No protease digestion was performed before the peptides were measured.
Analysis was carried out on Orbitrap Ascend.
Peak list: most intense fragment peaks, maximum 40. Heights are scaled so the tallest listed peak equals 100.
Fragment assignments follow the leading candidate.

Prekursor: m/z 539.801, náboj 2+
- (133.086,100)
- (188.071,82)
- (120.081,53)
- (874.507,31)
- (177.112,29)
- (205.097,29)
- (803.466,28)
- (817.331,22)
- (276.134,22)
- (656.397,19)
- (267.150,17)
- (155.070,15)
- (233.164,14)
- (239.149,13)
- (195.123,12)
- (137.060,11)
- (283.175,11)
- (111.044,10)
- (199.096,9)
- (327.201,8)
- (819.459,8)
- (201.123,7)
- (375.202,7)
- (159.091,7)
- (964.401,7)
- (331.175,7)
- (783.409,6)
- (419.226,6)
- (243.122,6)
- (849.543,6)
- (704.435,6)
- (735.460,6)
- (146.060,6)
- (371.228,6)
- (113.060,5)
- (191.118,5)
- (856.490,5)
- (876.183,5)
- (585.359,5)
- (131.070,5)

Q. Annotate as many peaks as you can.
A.
120.081  imm F
159.091  imm W
205.097  y1
276.134  y2
585.359  b5
656.397  b6
803.466  b7
856.490  b8-H2O
874.507  b8

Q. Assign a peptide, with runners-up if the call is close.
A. KETIIAFAW (0.99)

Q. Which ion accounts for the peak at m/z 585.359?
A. m/z 585.359 represents b5, namely the first 5 residues (KETII), charge 1+.

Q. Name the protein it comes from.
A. Eukaryotic translation initiation factor 3 subunit B (EIF3B, P55884), residues 562 to 570.